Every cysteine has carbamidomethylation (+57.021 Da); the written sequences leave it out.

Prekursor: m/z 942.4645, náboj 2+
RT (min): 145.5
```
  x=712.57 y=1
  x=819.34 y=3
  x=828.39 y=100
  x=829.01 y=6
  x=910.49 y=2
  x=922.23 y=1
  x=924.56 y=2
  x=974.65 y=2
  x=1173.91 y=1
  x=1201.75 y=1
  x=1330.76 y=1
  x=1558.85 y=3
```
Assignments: 712.57 [y6]; 1201.75 [y10]; 1330.76 [y11 +E]; 1558.85 [y13 +PM]; 828.39 [y14^2 +P]; 910.49 [b8]; 819.34 [y14-H2O^2]
Assignment: DLPPMEQVFDTLDLDK(+8)
P(correct): 0.90
Modifications: a heavy SILAC label on K16 | Molecular formula: C77[13C]6H130N16[15N]2O29S | Calculated monoisotopic mass: 1882.9114 Da | Explained intensity: 91% | Backbone bonds with an ion: 6 of 15 | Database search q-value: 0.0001 | Protein: NERD domain-containing protein (NWMN_1679, A0A0H3K8W5) | Residues the ladder does not order: D1-L2, P4-M5, Q7-V8, F9-D10, T11-K16

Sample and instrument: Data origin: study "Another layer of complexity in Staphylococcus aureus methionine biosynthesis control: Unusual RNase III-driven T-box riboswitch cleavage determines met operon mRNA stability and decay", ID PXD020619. Sample: Staphylococcus aureus subsp. aureus str. Newman. The proteins were cleaved with trypsin. Peptides were fragmented with CID. Fragments were measured at unit resolution, so match them within 0.5 m/z.